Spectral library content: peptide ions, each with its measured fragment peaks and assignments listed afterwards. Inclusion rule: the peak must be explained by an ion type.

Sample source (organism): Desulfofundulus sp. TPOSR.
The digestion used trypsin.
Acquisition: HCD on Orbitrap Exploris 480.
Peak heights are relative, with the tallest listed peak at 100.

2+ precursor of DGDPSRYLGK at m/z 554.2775
129.103, 10.1 [y1-H2O]
130.087, 6.7 [y1-NH3]
136.076, 1.3 [immonium Y]
145.062, 3.3 [a2]
147.114, 10.5 [y1]
173.056, 16.5 [b2]
186.124, 4.5 [y2-H2O]
204.135, 21.0 [y2]
270.072, 3.4 [b3-H2O]
288.084, 12.1 [b3]
317.220, 3.0 [y3]
396.174, 1.3 [b7^2]
401.733, 6.9 [y7-H2O^2]
402.227, 5.9 [y7-NH3^2]
410.739, 100.0 [y7^2]
468.253, 6.4 [y8^2]
480.284, 2.4 [y4]
496.763, 18.8 [y9^2]
545.271, 5.4 [precursor-H2O^2]
545.764, 2.6 [precursor-NH3^2]
628.265, 3.9 [b6]
674.369, 7.8 [int. PSRYLG]
723.420, 6.2 [y6]
791.338, 7.8 [b7]
802.456, 2.7 [y7-H2O]
803.448, 4.1 [y7-NH3]
820.472, 41.4 [y7]
904.418, 14.8 [b8]
935.496, 1.6 [y8]
961.444, 9.9 [b9]
Chance of being right: 0.99

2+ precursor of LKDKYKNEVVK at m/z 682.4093
129.103, 100.0 [y1-H2O]
130.087, 11.2 [y1-NH3]
147.114, 29.4 [y1]
242.188, 18.1 [b2]
246.182, 26.1 [y2]
339.204, 6.3 [b3-H2O]
345.253, 6.3 [y3]
357.216, 13.4 [b3]
485.314, 10.5 [b4]
510.283, 6.9 [b8^2]
552.808, 7.8 [y9-H2O^2]
559.817, 27.6 [b9^2]
561.816, 37.4 [y9^2]
588.338, 13.8 [y5]
609.348, 47.6 [b10^2]
616.861, 7.1 [y10-H2O^2]
625.861, 41.7 [y10^2]
648.375, 7.8 [b5]
673.396, 23.6 [precursor-H2O^2]
716.432, 14.7 [y6]
879.487, 36.7 [y7]
1007.592, 25.6 [y8]
1019.557, 10.2 [b8]
1118.626, 27.8 [b9]
1122.623, 59.8 [y9]
1217.708, 23.7 [b10]
Chance of being right: 0.90

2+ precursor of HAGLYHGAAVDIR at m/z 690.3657
110.072, 23.7 [immonium H]
136.076, 1.6 [immonium Y]
175.120, 8.6 [y1]
181.109, 10.5 [a2]
209.104, 32.6 [b2]
242.152, 1.1 [int. AGL]
248.115, 4.3 [b3-H2O]
266.125, 8.4 [b3]
271.178, 2.1 [y2-NH3]
288.204, 100.0 [y2]
351.216, 7.2 [a4]
379.210, 14.0 [b4]
386.209, 1.0 [y3-NH3]
403.230, 2.3 [y3]
419.735, 4.4 [y8^2]
439.719, 1.2 [b9^2]
471.238, 1.5 [int. GLYH]
501.267, 1.8 [y9^2]
502.299, 1.2 [y4]
514.281, 7.6 [a5]
524.263, 1.1 [b5-H2O]
542.274, 14.5 [b5]
546.766, 3.6 [b11^2]
573.337, 3.0 [y5]
586.316, 12.3 [y11^2]
621.835, 13.0 [y12^2]
644.378, 3.3 [y6]
651.338, 6.6 [a6]
679.334, 10.7 [b6]
681.360, 11.0 [precursor-H2O^2]
701.397, 25.4 [y7]
736.353, 2.4 [b7]
807.393, 3.3 [b8]
838.457, 29.1 [y8]
878.426, 2.9 [b9]
977.497, 2.9 [b10]
1001.522, 22.4 [y9]
1074.519, 3.6 [b11-H2O]
1092.527, 44.9 [b11]
1114.601, 6.2 [y10]
1171.627, 31.9 [y11]
1205.617, 1.5 [b12]
1242.664, 10.8 [y12]
Chance of being right: 0.99

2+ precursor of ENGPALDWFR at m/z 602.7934
102.056, 13.1 [a1]
120.081, 78.8 [immonium F]
127.088, 10.1 [int. GP-CO]
141.103, 3.7 [int. PA-CO]
155.082, 29.0 [int. GP]
169.098, 9.4 [int. PA]
175.119, 23.1 [y1]
216.099, 6.1 [a2]
226.083, 24.8 [b2-H2O]
226.120, 8.8 [int. GPA]
227.067, 5.4 [b2-NH3]
244.094, 7.8 [b2]
283.104, 5.1 [b3-H2O]
322.190, 14.8 [y2]
380.158, 12.9 [b4-H2O]
397.210, 7.3 [int. PALD]
451.195, 9.2 [b5-H2O]
452.739, 27.6 [y7^2]
481.251, 8.0 [y8^2]
508.268, 51.5 [y3]
623.295, 100.0 [y4]
736.381, 67.8 [y5]
807.416, 49.5 [y6]
904.471, 39.6 [y7]
961.494, 44.6 [y8]
Chance of being right: 0.99

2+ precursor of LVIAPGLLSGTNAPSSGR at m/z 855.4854
155.083, 5.4 [int. PG]
175.120, 4.8 [y1]
185.165, 17.3 [a2]
213.161, 39.6 [b2]
268.167, 9.4 [int. PGL]
284.199, 6.8 [int. VIA]
326.245, 34.5 [b3]
339.204, 4.0 [int. IAPG]
369.290, 3.6 [a4]
381.251, 6.4 [int. VIAP]
397.284, 9.5 [b4]
503.260, 14.2 [y5]
574.301, 4.5 [y6]
648.343, 4.4 [y14-H2O^2]
657.347, 70.4 [y14^2]
664.442, 2.9 [b7]
688.343, 5.9 [y7]
692.867, 17.8 [y15^2]
789.389, 4.4 [y8]
846.410, 21.6 [y9]
846.965, 4.9 [precursor-NH3^2]
933.445, 36.9 [y10]
1046.528, 27.8 [y11]
1159.609, 4.9 [y12]
1216.629, 9.5 [y13]
1313.688, 100.0 [y14]
1384.723, 13.3 [y15]
1497.819, 6.0 [y16]
Chance of being right: 0.99